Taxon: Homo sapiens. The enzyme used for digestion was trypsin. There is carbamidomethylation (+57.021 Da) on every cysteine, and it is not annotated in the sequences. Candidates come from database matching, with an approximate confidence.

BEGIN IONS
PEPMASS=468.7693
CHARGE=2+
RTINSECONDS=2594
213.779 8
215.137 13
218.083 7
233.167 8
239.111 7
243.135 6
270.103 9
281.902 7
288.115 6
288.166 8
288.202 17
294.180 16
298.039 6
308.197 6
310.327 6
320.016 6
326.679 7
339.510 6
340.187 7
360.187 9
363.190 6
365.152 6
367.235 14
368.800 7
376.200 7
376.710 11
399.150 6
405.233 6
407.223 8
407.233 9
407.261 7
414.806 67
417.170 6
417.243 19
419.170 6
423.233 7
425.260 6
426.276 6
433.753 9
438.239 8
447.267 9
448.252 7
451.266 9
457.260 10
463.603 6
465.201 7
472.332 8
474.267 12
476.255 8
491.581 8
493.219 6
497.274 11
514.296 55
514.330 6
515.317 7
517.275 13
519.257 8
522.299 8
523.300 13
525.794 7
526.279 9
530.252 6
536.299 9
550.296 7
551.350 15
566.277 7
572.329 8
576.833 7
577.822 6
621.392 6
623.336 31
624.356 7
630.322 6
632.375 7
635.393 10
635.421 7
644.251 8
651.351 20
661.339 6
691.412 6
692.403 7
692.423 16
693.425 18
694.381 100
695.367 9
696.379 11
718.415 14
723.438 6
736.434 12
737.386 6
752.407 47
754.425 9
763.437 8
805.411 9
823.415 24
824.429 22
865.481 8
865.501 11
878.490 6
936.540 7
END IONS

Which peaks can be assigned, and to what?
288.202 y2 +IR; 417.243 y3 +E; 514.296 y4 +P; 651.351 y5 +H; 752.407 y6 +T; 376.710 y6(2+); 865.481 y7 +I; 423.233 b4; 497.274 y4-NH3

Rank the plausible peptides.
AITHPEIR [99%]

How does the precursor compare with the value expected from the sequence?
The calculated m/z is 468.7667, so the error is +5.5 ppm.

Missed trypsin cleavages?
It has none.

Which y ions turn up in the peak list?
y2, y3, y4, y5, y6 and y7.

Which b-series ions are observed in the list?
b4.